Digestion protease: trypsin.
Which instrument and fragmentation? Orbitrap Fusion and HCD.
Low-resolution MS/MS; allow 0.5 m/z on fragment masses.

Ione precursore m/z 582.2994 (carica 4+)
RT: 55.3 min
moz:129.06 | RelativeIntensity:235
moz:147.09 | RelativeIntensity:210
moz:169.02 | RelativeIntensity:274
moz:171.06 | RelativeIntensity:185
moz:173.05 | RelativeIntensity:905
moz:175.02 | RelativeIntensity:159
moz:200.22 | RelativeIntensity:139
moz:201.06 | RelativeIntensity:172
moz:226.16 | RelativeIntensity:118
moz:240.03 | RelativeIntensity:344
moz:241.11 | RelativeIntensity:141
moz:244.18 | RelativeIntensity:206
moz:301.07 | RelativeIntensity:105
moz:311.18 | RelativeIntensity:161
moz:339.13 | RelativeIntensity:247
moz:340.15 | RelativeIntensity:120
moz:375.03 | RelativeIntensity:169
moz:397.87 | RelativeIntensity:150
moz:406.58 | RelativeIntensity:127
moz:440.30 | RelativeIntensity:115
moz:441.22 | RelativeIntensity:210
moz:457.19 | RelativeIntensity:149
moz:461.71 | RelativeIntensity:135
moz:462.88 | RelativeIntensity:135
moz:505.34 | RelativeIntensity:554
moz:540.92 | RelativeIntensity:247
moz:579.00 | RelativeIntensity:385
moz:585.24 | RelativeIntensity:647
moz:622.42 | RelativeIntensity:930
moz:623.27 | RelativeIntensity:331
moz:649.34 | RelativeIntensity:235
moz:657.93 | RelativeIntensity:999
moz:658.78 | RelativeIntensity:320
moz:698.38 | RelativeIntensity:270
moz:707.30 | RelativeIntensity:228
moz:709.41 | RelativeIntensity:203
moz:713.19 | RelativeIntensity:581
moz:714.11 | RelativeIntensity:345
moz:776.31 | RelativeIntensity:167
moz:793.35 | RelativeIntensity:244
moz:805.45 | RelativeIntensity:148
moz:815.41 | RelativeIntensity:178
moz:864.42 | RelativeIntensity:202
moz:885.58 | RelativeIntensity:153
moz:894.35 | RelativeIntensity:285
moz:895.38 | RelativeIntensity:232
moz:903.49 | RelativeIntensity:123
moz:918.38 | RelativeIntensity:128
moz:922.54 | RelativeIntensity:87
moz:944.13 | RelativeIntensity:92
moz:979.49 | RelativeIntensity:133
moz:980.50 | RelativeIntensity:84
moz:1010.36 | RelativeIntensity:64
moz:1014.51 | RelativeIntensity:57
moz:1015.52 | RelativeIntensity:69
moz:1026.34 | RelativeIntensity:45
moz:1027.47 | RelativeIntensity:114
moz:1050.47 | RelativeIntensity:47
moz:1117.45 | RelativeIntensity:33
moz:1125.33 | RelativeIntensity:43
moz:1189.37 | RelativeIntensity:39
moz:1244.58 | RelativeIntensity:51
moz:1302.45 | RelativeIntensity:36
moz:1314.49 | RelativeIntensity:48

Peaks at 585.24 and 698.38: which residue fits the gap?
The match is leucine or isoleucine (L/I): gap 113.14, residue mass 113.08.

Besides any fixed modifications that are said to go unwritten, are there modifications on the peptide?
None to report.

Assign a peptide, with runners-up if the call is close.
SLPAAVSDGDVASFSSHIGGARPK, probability 0.99

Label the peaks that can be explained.
- 147.09: y1
- 244.18: y2
- 585.24: y6
- 698.38: y7
- 922.54: y9
- 461.71: y9++
- 505.34: y10++
- 579.00: y11++
- 622.42: y12++
- 1314.49: y13
- 657.93: y13++
- 707.30: y14++
- 793.35: y16++
- 894.35: y18++
- 944.13: y19++
- 979.49: y20++
- 709.41: y22+++
- 201.06: b2
- 440.30: b5
- 129.06: y1-H2O
- 226.16: y2-H2O
- 173.05: a2

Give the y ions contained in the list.
y1, y2, y6, y7, y9, y10, y11, y12, y13, y14, y16, y18, y19, y20 and y22.